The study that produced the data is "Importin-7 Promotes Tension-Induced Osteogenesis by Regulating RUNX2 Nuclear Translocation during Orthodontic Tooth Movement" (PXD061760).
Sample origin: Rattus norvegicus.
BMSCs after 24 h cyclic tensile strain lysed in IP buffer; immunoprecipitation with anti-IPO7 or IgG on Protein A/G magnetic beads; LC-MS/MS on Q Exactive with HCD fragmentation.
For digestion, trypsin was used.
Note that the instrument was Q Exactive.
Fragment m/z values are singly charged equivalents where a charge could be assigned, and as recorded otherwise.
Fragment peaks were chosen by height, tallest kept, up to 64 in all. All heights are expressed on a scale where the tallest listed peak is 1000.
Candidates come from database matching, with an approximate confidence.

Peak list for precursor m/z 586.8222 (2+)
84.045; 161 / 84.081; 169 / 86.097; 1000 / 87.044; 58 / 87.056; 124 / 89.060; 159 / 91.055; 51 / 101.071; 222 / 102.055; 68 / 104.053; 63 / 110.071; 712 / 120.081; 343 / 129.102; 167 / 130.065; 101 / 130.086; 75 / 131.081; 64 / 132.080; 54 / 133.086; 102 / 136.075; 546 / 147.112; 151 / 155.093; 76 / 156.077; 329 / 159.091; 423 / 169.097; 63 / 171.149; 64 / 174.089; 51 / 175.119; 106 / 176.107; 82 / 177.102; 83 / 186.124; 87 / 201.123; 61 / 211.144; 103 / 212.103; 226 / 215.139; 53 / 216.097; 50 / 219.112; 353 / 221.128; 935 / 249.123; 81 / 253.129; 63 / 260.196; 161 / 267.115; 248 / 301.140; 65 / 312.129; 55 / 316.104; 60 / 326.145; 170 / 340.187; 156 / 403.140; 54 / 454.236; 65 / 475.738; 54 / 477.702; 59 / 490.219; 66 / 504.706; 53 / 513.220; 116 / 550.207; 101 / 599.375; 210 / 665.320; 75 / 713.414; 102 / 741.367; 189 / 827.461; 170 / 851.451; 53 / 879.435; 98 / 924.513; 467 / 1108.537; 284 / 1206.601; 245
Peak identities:
| m/z | ion |
|---|---|
| 147.11 | y1+ +K |
| 260.20 | y2+ +L |
| 599.38 | y5+ +PLE |
| 713.41 | y6+ +N |
| 827.46 | y7+ +N |
| 924.51 | y8+ +P |
| 249.12 | b2+ +TF |
| 129.10 | y1-H2O+ |
| 130.09 | y1-NH3+ |
| 221.13 | a2+ |
| 326.15 | PNN internal |
| 340.19 | PLE internal |
| 665.32 | PNNPLE internal |
| 84.05 | imm E-H2O |
| 84.08 | imm K-NH3 |
| 86.10 | imm L/I |
| 87.06 | imm N |
| 102.06 | imm E |
| 120.08 | imm F |
ID: TFPNNPLELK, 99%
Mods: none | Theoretical neutral mass: 1171.6237 Da | Precursor mass error: +5.2 ppm | Bond coverage: 6 of 9 | From protein: Dystonin (Dst, A0A8I5ZQD4) | Position in protein: 476-485 | Protein's organism: Rattus norvegicus | Observed mass: 1171.630 Da